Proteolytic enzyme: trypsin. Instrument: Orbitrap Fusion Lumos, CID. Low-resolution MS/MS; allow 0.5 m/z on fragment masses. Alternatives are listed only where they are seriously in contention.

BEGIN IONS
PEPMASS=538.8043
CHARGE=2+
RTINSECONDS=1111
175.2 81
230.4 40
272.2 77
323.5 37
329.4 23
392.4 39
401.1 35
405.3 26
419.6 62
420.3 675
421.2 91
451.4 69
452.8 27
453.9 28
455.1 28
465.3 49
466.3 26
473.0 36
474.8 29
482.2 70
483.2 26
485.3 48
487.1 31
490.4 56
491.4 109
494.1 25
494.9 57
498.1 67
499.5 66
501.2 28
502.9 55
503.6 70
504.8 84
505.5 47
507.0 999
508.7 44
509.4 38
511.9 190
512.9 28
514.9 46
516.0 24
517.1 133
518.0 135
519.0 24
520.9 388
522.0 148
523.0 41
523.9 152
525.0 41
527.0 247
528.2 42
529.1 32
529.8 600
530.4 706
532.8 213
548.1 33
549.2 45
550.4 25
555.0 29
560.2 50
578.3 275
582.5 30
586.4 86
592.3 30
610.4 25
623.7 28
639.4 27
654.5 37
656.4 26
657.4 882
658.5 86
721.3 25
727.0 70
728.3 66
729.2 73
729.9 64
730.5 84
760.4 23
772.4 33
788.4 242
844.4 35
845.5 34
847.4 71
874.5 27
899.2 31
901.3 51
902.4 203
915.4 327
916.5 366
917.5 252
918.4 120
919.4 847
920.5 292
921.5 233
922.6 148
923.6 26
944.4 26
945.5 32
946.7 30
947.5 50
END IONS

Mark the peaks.
y1+ 175.2; y5+ 586.4; y6+ 657.4; b1+ 420.3; b2+ 491.4; b3+ 578.3; b5+ 788.4; b6+ 902.4; y2-NH3+ 272.2; y6-H2O+ 639.4; b3-H2O+ 560.2; prec-H2O++ 529.8; b1+ M+1 421.2; y6+ M+1 658.5

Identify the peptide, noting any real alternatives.
[TMTpro]-DASPINR (prob. 85%)

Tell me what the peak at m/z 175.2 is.
The signal at m/z 175.2 is annotated y1+: the last residue (R), charge 1+.

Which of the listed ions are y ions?
y1, y5 and y6.

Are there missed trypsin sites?
Count: 0.

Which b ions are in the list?
b1, b2, b3, b5 and b6.